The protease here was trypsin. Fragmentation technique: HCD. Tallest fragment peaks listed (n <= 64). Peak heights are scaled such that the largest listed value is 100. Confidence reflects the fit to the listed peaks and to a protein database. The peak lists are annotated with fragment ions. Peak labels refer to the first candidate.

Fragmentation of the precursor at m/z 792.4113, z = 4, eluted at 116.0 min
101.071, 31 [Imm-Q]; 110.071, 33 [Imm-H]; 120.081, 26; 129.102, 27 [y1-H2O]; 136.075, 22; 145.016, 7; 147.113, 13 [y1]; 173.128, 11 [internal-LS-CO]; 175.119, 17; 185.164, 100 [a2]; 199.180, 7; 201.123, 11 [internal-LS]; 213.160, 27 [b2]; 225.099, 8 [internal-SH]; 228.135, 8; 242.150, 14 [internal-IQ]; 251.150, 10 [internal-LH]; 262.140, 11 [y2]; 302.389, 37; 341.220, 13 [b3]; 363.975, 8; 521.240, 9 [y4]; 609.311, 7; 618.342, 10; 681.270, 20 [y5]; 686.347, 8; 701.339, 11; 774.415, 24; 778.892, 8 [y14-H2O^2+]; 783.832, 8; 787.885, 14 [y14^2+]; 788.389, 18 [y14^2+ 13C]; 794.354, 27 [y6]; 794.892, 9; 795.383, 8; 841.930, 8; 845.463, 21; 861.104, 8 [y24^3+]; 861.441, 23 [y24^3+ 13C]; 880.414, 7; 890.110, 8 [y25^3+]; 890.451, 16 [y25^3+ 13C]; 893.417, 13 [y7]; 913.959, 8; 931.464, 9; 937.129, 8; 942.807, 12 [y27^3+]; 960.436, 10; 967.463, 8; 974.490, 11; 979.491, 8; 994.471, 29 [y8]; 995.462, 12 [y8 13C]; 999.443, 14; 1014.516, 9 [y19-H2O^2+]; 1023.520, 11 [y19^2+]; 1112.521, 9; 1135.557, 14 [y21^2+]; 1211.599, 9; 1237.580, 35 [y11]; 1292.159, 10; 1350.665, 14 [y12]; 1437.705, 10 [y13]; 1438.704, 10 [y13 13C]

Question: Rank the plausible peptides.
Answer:
1) VIQGTSPTLSHSASLLHSLGSVTVLC(cam)C(cam)VDK: 0.99

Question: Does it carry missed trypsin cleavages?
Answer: No missed cleavages.

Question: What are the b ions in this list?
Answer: b2 and b3.